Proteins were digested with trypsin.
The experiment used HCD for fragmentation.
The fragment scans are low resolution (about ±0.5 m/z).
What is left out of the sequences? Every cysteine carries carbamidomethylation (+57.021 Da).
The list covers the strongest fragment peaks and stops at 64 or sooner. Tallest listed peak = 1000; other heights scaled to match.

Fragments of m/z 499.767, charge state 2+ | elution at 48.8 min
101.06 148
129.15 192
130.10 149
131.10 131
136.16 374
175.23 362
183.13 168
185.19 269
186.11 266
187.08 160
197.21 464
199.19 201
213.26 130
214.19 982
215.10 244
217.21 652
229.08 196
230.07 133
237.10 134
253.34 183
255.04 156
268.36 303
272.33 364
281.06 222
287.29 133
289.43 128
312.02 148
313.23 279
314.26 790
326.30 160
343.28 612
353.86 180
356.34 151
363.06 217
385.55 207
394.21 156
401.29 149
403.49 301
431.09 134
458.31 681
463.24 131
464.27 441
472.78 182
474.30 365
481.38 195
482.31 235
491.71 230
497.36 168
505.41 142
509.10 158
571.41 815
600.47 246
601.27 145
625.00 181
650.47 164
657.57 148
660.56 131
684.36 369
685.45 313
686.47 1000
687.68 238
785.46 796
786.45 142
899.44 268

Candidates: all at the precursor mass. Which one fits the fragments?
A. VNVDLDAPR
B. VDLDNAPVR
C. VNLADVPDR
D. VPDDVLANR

Answer: A

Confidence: 0.99
Peaks accounted for:
y1 175.23
y2 272.33
y3 343.28
y4 458.31
y5 571.41
y6 686.47
y7 785.46
y8 899.44
b2 214.19
b3 313.23
b2-NH3 197.21
y7 isotope 786.45